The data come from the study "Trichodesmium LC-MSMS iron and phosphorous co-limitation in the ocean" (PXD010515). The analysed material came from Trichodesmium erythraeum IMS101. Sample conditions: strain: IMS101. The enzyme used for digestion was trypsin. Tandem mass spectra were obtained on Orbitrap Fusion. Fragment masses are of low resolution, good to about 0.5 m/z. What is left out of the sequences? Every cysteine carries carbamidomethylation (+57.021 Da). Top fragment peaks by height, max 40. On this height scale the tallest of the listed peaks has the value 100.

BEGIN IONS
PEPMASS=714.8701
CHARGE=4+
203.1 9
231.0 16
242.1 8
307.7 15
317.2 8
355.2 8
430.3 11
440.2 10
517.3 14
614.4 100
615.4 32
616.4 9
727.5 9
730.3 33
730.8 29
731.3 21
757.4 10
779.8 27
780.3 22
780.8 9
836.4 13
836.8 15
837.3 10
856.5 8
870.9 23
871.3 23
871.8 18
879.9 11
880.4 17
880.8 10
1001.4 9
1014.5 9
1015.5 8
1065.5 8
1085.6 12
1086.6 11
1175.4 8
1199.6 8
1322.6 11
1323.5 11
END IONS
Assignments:
- 317.2: y3 +GLK
- 430.3: y4 +L
- 517.3: y5 +S
- 614.4: y6 +P
- 307.7: y6^2
- 727.5: y7 +L
- 856.5: y8 +E
- 242.1: b2 +LQ
- 1175.4: b10
- 1322.6: b11 +F
- 730.3: b12^2 +H
- 779.8: b13^2 +V
- 836.8: b14^2 +L
- 880.4: b15^2 +S
- 1001.4: b17^2 +IE
- 1065.5: b18^2 +E
- 870.9: b15-H2O^2
- 615.4: y6+i
- 1323.5: b11+i
Suggested sequence: LQYHGFDNAEFHVLSIEELPSLGLK (almost certain, 99%)
PTMs: none | Theoretical neutral mass: 2855.4494 Da | Precursor error: +0.7 ppm | Intensity explained: 57% | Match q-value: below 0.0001 | Protein match: Methyltransferase type 11 (Tery_2390, Q112G6)